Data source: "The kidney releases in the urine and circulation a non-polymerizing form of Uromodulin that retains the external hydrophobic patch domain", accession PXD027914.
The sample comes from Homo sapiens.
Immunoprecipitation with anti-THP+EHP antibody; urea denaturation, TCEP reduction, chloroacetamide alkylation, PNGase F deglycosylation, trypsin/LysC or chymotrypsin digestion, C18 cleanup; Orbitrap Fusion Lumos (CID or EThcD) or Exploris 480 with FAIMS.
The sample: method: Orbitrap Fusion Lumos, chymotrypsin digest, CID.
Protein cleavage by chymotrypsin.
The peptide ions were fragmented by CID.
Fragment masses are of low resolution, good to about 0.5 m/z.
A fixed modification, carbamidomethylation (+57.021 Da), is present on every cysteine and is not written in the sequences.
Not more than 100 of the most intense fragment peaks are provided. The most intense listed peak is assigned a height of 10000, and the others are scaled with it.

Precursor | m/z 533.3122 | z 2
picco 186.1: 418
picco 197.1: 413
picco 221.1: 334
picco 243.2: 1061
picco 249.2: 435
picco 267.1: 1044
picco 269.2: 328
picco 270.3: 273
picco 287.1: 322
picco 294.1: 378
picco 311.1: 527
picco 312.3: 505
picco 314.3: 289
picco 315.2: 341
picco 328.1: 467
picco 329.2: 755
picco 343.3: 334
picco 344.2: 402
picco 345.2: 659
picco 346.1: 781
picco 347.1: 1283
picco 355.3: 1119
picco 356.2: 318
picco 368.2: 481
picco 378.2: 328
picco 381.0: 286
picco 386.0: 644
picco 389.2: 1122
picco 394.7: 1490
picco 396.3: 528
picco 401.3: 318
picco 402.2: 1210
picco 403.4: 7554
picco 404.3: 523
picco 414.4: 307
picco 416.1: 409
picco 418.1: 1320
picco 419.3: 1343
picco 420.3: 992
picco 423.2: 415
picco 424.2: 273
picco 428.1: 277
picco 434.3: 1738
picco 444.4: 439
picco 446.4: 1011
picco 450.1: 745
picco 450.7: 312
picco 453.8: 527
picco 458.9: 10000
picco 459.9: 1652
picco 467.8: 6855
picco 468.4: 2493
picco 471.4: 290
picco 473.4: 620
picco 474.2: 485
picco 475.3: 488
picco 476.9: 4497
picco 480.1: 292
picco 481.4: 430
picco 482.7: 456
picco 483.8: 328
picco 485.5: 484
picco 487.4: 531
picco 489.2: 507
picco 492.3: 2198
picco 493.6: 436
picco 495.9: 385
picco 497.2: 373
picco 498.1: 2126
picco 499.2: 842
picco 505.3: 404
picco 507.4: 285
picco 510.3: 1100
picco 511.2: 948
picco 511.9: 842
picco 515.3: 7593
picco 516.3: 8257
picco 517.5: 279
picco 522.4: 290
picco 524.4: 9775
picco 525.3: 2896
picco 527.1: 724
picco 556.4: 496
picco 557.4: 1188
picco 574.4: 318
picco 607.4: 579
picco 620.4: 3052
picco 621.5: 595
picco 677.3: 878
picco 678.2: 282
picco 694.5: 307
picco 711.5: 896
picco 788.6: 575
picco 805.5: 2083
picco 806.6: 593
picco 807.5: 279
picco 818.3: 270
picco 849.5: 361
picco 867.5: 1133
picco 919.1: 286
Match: VVRHQGKEL - 99%
PTMs: none | Calculated monoisotopic mass: 1064.6091 Da | Precursor mass error: +0.7 ppm | Intensity explained: 36% | Bond coverage: 7 of 8 | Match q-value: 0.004 | From protein: Thrombospondin-1 (THBS1, P07996) | Residues: 978-986 | Taxon: Homo sapiens | Residues whose order the peaks leave open: none
Annotated peaks: 389.2 is y3, 446.4 is y4, 574.4 is y5, 711.5 is y6, 867.5 is y7, 434.3 is y7++, 355.3 is b3, 492.3 is b4, 620.4 is b5, 677.3 is b6, 805.5 is b7, 403.4 is b7++, 467.8 is b8++, 243.2 is y2-H2O, 556.4 is y5-H2O, 849.5 is y7-H2O, 475.3 is b4-NH3, 788.6 is b7-NH3, 524.4 is parent-H2O++, 621.5 is b5 M+1, 678.2 is b6 M+1, 806.6 is b7 M+1